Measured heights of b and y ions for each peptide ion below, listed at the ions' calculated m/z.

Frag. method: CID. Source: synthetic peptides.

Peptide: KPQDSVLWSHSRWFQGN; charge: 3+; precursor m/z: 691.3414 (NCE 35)
<peaks>
mz:226.155; abundance:0.093; annotation:b2
mz:235.124; abundance:0.013; annotation:b4++
mz:318.141; abundance:0.077; annotation:y3
mz:328.174; abundance:0.014; annotation:b6++
mz:354.214; abundance:0.014; annotation:b3
mz:404.198; abundance:0.010; annotation:y6++
mz:465.209; abundance:0.082; annotation:y4
mz:469.241; abundance:0.124; annotation:b4
mz:516.244; abundance:0.235; annotation:y8++
mz:521.272; abundance:0.085; annotation:b9++
mz:556.273; abundance:0.045; annotation:b5
mz:559.760; abundance:0.130; annotation:y9++
mz:589.801; abundance:0.291; annotation:b10++
mz:633.317; abundance:0.312; annotation:b11++
mz:651.289; abundance:0.134; annotation:y5
mz:652.800; abundance:0.305; annotation:y10++
mz:655.341; abundance:0.299; annotation:b6
mz:709.342; abundance:0.031; annotation:y11++
mz:711.368; abundance:0.282; annotation:b12++
mz:768.425; abundance:0.356; annotation:b7
mz:802.392; abundance:0.204; annotation:y13++
mz:804.408; abundance:0.316; annotation:b13++
mz:807.390; abundance:0.180; annotation:y6
mz:859.905; abundance:0.107; annotation:y14++
mz:877.942; abundance:0.632; annotation:b14++
mz:894.422; abundance:0.433; annotation:y7
mz:923.935; abundance:0.128; annotation:y15++
mz:941.971; abundance:0.766; annotation:b15++
mz:954.504; abundance:0.207; annotation:b8
mz:970.482; abundance:0.433; annotation:b16++
mz:972.461; abundance:1.000; annotation:y16++
mz:1031.481; abundance:0.174; annotation:y8
mz:1041.536; abundance:0.239; annotation:b9
mz:1118.513; abundance:0.125; annotation:y9
mz:1178.595; abundance:0.020; annotation:b10
mz:1304.592; abundance:0.031; annotation:y10
mz:1516.744; abundance:0.007; annotation:y12
mz:1603.776; abundance:0.002; annotation:y13
</peaks>

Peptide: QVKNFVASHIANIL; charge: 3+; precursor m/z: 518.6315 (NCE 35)
<peaks>
mz:228.134; abundance:0.007; annotation:b2
mz:245.186; abundance:0.013; annotation:y2
mz:309.174; abundance:0.002; annotation:b5++
mz:340.708; abundance:0.004; annotation:y6++
mz:356.229; abundance:0.002; annotation:b3
mz:358.708; abundance:0.027; annotation:b6++
mz:359.229; abundance:0.020; annotation:y3
mz:384.224; abundance:0.003; annotation:y7++
mz:394.227; abundance:0.004; annotation:b7++
mz:419.743; abundance:0.006; annotation:y8++
mz:430.266; abundance:0.002; annotation:y4
mz:437.743; abundance:0.026; annotation:b8++
mz:469.277; abundance:0.026; annotation:y9++
mz:470.272; abundance:0.003; annotation:b4
mz:506.272; abundance:0.003; annotation:b9++
mz:542.811; abundance:0.001; annotation:y10++
mz:543.350; abundance:0.002; annotation:y5
mz:562.814; abundance:0.011; annotation:b10++
mz:598.333; abundance:0.037; annotation:b11++
mz:599.833; abundance:0.006; annotation:y11++
mz:617.341; abundance:0.003; annotation:b5
mz:655.354; abundance:0.347; annotation:b12++
mz:663.880; abundance:0.009; annotation:y12++
mz:680.409; abundance:0.003; annotation:y6
mz:711.896; abundance:1.000; annotation:b13++
mz:713.414; abundance:0.296; annotation:y13++
mz:716.409; abundance:0.003; annotation:b6
mz:767.441; abundance:0.004; annotation:y7
mz:787.446; abundance:0.001; annotation:b7
mz:838.478; abundance:0.017; annotation:y8
mz:874.478; abundance:0.001; annotation:b8
mz:937.547; abundance:0.001; annotation:y9
mz:1011.537; abundance:0.001; annotation:b9
mz:1084.615; abundance:0.001; annotation:y10
mz:1124.621; abundance:0.001; annotation:b10
mz:1195.658; abundance:0.001; annotation:b11
</peaks>

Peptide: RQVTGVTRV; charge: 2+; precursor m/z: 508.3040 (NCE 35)
<peaks>
mz:271.656; abundance:0.003; annotation:b5++
mz:274.187; abundance:0.014; annotation:y2
mz:285.167; abundance:0.043; annotation:b2
mz:371.714; abundance:0.069; annotation:b7++
mz:375.235; abundance:0.061; annotation:y3
mz:384.235; abundance:0.104; annotation:b3
mz:430.253; abundance:0.035; annotation:y8++
mz:449.764; abundance:1.000; annotation:b8++
mz:474.303; abundance:0.049; annotation:y4
mz:485.283; abundance:0.182; annotation:b4
mz:531.325; abundance:0.124; annotation:y5
mz:542.305; abundance:0.090; annotation:b5
mz:632.373; abundance:0.164; annotation:y6
mz:641.373; abundance:0.664; annotation:b6
mz:731.441; abundance:0.233; annotation:y7
mz:742.421; abundance:0.367; annotation:b7
mz:859.500; abundance:0.584; annotation:y8
</peaks>

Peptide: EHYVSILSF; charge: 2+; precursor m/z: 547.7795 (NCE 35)
<peaks>
mz:166.086; abundance:0.224; annotation:y1
mz:253.118; abundance:0.672; annotation:y2
mz:265.124; abundance:0.001; annotation:b4++
mz:267.109; abundance:0.014; annotation:b2
mz:365.182; abundance:0.004; annotation:b6++
mz:366.202; abundance:0.222; annotation:y3
mz:421.724; abundance:0.065; annotation:b7++
mz:430.172; abundance:0.015; annotation:b3
mz:465.240; abundance:0.528; annotation:b8++
mz:479.286; abundance:0.030; annotation:y4
mz:483.258; abundance:0.006; annotation:y8++
mz:529.241; abundance:0.090; annotation:b4
mz:566.318; abundance:0.063; annotation:y5
mz:616.273; abundance:0.040; annotation:b5
mz:665.387; abundance:0.009; annotation:y6
mz:729.357; abundance:0.296; annotation:b6
mz:828.450; abundance:0.012; annotation:y7
mz:842.441; abundance:1.000; annotation:b7
mz:929.473; abundance:0.594; annotation:b8
mz:965.509; abundance:0.001; annotation:y8
</peaks>